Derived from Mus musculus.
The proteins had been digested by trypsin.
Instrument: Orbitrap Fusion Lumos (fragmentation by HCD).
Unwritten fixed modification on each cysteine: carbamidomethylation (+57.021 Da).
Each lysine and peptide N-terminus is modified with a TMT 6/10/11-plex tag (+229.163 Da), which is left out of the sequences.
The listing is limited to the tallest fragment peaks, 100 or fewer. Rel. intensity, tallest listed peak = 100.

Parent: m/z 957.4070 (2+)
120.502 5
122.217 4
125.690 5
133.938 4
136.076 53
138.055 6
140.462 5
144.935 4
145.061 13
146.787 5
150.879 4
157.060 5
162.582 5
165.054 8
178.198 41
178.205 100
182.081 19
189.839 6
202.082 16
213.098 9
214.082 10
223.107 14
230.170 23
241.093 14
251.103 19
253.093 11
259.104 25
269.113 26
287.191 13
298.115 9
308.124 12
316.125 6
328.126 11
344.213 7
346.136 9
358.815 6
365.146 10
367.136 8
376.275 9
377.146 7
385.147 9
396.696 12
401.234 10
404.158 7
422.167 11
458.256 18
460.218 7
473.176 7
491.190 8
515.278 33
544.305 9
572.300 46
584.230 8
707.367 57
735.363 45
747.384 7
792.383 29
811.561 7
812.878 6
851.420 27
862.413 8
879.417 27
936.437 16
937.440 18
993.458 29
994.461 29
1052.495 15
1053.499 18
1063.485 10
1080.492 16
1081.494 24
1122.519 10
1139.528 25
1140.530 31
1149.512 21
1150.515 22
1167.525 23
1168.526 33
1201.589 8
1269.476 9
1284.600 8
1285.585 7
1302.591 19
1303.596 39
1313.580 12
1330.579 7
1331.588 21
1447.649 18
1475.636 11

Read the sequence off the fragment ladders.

Precursor m/z = 957.4070, charge = 2+, neutral mass = 1912.799 Da.

With water plus a proton (19.018) as the starting point, the y ladder from the C-terminus reads:
y1 182.081: +163.063 = Y
y2 269.113: +87.032 = S
y 584.230: +315.117 = a gap (could be E + W, in either order)
Last y ion to whole peptide (MH+): 1329.58 = a stretch of undetermined residues

b-ion ladder, read starting at the N-terminus, from a single proton (1.007):
b1 287.191: +286.184 = G with the terminal +229.16
b2 344.213: +57.022 = G
b3 401.234: +57.021 = G
b4 458.256: +57.022 = G
b5 515.278: +57.022 = G
b6 572.300: +57.022 = G
b7 735.363: +163.063 = Y
b8 792.383: +57.020 = G
b9 879.417: +87.034 = S
b10 936.437: +57.020 = G
b11 993.458: +57.021 = G
b12 1080.492: +87.034 = S
b13 1167.525: +87.033 = S
b14 1330.579: +163.054 = Y

Together the steps give GGGGGGYGSGGSSY<gap 315.117>SY, with each open stretch written as its mass.

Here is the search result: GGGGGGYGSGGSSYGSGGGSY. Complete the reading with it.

315.117: GSGGG, 315.118 by calculation
Its calculated mass is 1912.803 Da, and the precursor gives 1912.799.

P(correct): 99%
Annotation: 707.37 = a7, 136.08 = Y immonium, 572.30 = b6, 735.36 = b7, 515.28 = b5, 1140.53 = a13 13C, 994.46 = b11 13C, 792.38 = b8, 993.46 = b11, 879.42 = b9, 851.42 = a9, 269.11 = y2, 1139.53 = a13, 259.10 = internal GSGG, 230.17 = tag ion, 1167.53 = b13, 1150.52 = b13-H2O 13C, 1149.51 = b13-H2O, 1302.59 = a14, 182.08 = y1, 251.10 = y2-H2O, 1053.50 = a12 13C, 937.44 = b10 13C, 458.26 = b4, 936.44 = b10, 1080.49 = b12, 202.08 = internal GSG, 1052.50 = a12, 287.19 = b1, 308.12 = y3-H2O, 422.17 = y5-H2O, 401.23 = b3, 365.15 = y4-H2O, 544.31 = a6, 584.23 = y7, 1330.58 = b14, 344.21 = b2